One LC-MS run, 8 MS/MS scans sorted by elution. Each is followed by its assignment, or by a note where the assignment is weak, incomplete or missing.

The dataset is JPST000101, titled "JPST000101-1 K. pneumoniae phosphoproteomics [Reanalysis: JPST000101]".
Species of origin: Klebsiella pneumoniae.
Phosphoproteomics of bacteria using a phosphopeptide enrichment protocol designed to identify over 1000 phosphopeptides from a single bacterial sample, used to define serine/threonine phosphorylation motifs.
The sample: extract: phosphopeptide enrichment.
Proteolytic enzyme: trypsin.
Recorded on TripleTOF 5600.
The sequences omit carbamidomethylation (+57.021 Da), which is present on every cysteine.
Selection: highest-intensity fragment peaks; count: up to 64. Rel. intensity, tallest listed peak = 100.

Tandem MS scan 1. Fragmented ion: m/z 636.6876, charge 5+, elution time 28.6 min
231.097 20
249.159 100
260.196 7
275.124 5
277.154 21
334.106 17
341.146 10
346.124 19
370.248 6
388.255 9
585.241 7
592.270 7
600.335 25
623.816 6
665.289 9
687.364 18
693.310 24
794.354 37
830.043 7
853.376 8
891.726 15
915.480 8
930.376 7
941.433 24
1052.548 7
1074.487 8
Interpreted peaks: no assignments
Proposed peptide: no reliable match
Precursor neutral mass: 3178.402 Da

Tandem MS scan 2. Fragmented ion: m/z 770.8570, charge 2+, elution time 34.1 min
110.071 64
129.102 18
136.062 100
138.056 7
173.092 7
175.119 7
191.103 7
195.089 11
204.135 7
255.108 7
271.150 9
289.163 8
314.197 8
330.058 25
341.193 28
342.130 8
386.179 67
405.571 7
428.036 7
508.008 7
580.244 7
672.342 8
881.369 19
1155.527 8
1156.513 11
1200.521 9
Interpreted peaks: 204.135 y2; 341.193 y3; 1155.527 y10; 271.150 b2; 386.179 b3; 881.369 b7; 1200.521 b10; 129.102 y1-H2O; 173.092 internal TA; 195.089 internal GH; 110.071 imm. H
Proposed peptide: RNN[+0.9840]GHWDFTAHGK (leaning)
Precursor neutral mass: 1539.699 Da

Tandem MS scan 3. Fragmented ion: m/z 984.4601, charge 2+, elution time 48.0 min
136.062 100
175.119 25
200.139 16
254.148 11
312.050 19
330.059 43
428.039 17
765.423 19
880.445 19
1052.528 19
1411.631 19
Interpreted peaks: 175.119 y1; 765.423 y7; 880.445 y8; 1052.528 y10; 1411.631 y13
Proposed peptide: IDEAKDEDTADIFTAASR (fairly confident)
Precursor neutral mass: 1966.906 Da; Peptide ends: one end was not made by the enzyme

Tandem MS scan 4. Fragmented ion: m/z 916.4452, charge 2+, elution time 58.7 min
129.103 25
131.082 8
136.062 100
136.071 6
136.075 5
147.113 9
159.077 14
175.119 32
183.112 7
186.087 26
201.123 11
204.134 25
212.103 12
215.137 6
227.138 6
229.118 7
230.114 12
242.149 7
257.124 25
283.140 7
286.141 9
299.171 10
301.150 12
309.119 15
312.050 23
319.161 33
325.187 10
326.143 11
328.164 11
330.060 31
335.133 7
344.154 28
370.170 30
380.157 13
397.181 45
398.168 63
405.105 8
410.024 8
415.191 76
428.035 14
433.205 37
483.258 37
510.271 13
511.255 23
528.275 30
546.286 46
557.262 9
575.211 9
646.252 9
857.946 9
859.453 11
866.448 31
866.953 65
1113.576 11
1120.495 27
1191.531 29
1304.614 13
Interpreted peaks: 147.113 y1; 204.134 y2; 319.161 y3; 433.205 y4; 546.286 y5; 1120.495 y10; 1191.531 y11; 1304.614 y12; 159.077 b2; 230.114 b3; 344.154 b4; 415.191 b5; 528.275 b6; 129.103 y1-H2O; 301.150 y3-H2O; 212.103 b3-H2O; 326.143 b4-H2O; 397.181 b5-H2O; 398.168 b5-NH3; 510.271 b6-H2O; 511.255 b6-NH3; 131.082 a2; 186.087 internal AN; 201.123 internal EV-CO; 229.118 internal EV; 257.124 internal AAN; 299.171 internal NAI; 328.164 internal AANA; 405.105 internal CDE
Proposed peptide: SAANAIIAACDEVLNN[+0.9840]GK (confident)
Precursor neutral mass: 1830.876 Da

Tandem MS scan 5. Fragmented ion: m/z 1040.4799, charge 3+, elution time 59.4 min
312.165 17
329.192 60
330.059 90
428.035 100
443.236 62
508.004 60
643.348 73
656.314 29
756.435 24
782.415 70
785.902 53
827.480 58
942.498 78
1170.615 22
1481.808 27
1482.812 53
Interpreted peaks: 329.192 y3; 443.236 y4; 643.348 y6; 756.435 y7; 827.480 y8; 942.498 y9; 1170.615 y11; 1481.808 y14; 312.165 y3-NH3; 1482.812 y14 M+1
Proposed peptide: SHWSEQQQTTEAGS[+79.9663]PTLEVDALSLNPGR with an M+1 precursor (tentative); alternatively SHWS[+79.9663]EQQQTTEAGSPTLEVDALSLNPGR with an M+1 precursor (doubtful); alternatively S[+79.9663]HWSEQQQTTEAGSPTLEVDALSLNPGR with an M+1 precursor (doubtful); alternatively SHWSEQQQT[+79.9663]TEAGSPTLEVDALSLNPGR with an M+1 precursor (doubtful)
Positional isomers that this scan does not fully resolve.
Precursor neutral mass: 3118.418 Da (M+1 peak)

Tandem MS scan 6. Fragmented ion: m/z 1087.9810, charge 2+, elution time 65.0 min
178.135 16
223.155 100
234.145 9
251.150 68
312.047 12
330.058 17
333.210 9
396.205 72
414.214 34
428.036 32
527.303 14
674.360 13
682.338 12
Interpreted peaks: 234.145 y2; 333.210 y3; 251.150 b2; 414.214 b3; 527.303 b4; 674.360 b5; 396.205 b3-H2O; 223.155 a2
Proposed peptide: HIYLFCS[+79.9663]AGMSTS[+79.9663]LLVSK with an M+1 precursor (doubtful); alternatively HIYLFCS[+79.9663]AGMS[+79.9663]TSLLVSK with an M+1 precursor (doubtful); alternatively HIYLFCSAGMS[+79.9663]TS[+79.9663]LLVSK with an M+1 precursor (doubtful); alternatively HIYLFCS[+79.9663]AGMST[+79.9663]SLLVSK with an M+1 precursor (doubtful)
Positional isomers that this scan does not fully resolve.
Precursor neutral mass: 2173.947 Da (M+1 peak)

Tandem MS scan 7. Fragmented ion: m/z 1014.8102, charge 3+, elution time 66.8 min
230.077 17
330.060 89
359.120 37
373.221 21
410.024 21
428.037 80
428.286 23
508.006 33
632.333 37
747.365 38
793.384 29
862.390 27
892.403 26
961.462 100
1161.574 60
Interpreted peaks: 632.333 y6; 747.365 y7; 862.390 y8; 961.462 y9; 1161.574 y11
Proposed peptide: GTSVFSGHM[+15.9949]GELVASELCTVVDDGTIADR with an M+3 precursor (tentative)
Precursor neutral mass: 3041.409 Da (M+3 peak)

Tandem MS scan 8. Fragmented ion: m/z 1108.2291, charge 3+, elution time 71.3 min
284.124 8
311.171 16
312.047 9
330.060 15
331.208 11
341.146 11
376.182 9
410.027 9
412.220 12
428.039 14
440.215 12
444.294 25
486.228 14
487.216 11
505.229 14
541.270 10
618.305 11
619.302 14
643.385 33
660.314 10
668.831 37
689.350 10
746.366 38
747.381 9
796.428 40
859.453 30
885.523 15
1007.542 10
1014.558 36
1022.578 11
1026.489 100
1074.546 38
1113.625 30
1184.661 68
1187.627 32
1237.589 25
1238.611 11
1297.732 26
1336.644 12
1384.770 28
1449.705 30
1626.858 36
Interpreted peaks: 376.182 y3; 505.229 y4; 618.305 y5; 689.350 y6; 746.366 y7; 859.453 y8; 1074.546 y10; 1187.627 y11; 1626.858 y16; 486.228 b4; 1026.489 b9; 1237.589 b11; 619.302 b11 2+; 1336.644 b12; 668.831 b12 2+; 1449.705 b13; 487.216 y4-H2O; 660.314 b12-NH3 2+; 284.124 internal PAD; 311.171 internal PNV; 341.146 internal PADG; 440.215 internal PADGV
Proposed peptide: DDVRPLNTDPNVLVM[+15.9949]PADGVISQLGAIENDK with an M+1 precursor (fairly confident)
Taxon: Klebsiella pneumoniae; Precursor neutral mass: 3321.665 Da (M+1 peak)